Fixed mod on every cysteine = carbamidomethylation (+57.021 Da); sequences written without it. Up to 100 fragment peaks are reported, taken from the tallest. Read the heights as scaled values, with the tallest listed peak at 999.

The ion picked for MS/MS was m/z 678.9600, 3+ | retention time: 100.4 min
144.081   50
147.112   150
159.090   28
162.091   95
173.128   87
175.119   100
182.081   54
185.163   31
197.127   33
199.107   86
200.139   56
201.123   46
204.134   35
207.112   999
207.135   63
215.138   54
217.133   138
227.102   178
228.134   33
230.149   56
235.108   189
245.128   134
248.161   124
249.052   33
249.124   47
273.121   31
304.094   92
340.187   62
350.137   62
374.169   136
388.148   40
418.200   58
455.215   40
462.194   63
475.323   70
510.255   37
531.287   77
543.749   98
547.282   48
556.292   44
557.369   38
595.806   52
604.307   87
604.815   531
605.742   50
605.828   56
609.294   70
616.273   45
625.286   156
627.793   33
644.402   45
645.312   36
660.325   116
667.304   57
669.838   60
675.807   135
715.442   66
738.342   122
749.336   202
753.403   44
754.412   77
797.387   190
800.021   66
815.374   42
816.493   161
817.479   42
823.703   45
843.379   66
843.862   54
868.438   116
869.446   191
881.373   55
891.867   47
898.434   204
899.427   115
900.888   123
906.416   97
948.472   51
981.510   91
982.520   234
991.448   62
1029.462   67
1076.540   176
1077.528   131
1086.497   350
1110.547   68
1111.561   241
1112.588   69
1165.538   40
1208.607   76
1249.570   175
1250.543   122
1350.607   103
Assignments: 175.119 = y1, 207.112 = a2, 235.108 = b2, 304.094 = int(DGM), 350.137 = b3, 418.200 = y3, 531.287 = y4, 543.749 = y9++, 616.273 = y10-H2O++, 625.286 = y10++, 660.325 = y5, 667.304 = y11-NH3++, 675.807 = y11++, 749.336 = y12++, 797.387 = y6, 843.379 = y14++, 891.867 = y15-H2O++, 898.434 = y7, 900.888 = y15++, 1029.462 = y8, 1086.497 = y9, 1249.570 = y10, 1350.607 = y11
Putative peptide: SFDGMFTYGMTHELNER [very high, 99%]
PTMs: none | Elemental formula: C88H127N23O29S2 | Intensity explained: 39% | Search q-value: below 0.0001

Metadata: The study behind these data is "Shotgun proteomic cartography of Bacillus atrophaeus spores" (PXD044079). The sample analysed here came from Bacillus atrophaeus ATCC 9372. Recorded for this sample: strain: ATCC 9372; material: spores; extract: SDS-PAGE single band, trypsin digest. The peptides result from digestion with trypsin. Spectra from Q Exactive HF.